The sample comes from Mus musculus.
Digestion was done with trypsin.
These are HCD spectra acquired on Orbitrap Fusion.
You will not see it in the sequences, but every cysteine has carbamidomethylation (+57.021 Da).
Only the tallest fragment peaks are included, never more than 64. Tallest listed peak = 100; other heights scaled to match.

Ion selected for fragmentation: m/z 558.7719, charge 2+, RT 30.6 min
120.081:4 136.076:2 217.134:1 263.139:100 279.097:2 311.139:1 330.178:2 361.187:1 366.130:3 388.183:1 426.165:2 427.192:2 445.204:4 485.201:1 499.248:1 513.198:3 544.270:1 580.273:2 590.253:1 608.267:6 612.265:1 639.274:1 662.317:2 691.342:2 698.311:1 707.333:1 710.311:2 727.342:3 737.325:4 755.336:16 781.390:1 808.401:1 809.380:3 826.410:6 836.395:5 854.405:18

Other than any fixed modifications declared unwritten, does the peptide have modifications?
Yes, namely a diglycine remnant of ubiquitin on K1.

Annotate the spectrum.
120.081  immonium F
136.076  immonium Y
263.139  y2
279.097  internal-DY
311.139  internal-YF
330.178  b2
366.130  internal-SDY
426.165  internal-DYF
427.192  b3-H2O
445.204  b3
513.198  internal-SDYF
580.273  a4
590.253  b4-H2O
608.267  b4
727.342  a5
737.325  b5-H2O
755.336  b5
826.410  a6
836.395  b6-H2O
854.405  b6

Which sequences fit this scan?
K[GG]SDYFVPF
P(correct): 99%

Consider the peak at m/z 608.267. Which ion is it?
The m/z 608.267 peak is b4, meaning the first 4 residues (KSDY), charge 1+.

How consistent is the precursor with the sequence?
Computed m/z 558.7717, giving +0.4 ppm error.

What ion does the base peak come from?
m/z: 263.139 | Ion: y2 | Description: the last 2 residues (PF), charge 1+